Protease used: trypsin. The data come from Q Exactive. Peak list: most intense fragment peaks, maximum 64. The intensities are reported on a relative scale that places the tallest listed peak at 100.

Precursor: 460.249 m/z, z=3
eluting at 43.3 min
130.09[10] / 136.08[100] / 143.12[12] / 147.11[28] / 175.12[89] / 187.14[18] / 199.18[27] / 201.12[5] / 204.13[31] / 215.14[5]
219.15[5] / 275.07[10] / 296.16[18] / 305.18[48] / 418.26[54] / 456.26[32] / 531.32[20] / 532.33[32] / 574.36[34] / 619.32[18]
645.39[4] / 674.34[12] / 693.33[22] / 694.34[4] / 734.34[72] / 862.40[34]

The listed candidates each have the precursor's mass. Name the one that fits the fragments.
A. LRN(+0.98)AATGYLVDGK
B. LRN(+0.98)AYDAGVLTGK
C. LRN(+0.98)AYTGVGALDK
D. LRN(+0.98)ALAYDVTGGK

B

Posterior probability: 95%
What each peak is: 147.11 y1, 204.13 y2, 305.18 y3, 418.26 y4, 574.36 y6, 645.39 y7, 456.26 b4, 619.32 b5, 734.34 b6, 862.40 b8, 130.09 y1-NH3, 201.12 y4-NH3(2+), 187.14 internal-LT-CO, 215.14 internal-LT, 136.08 immonium Y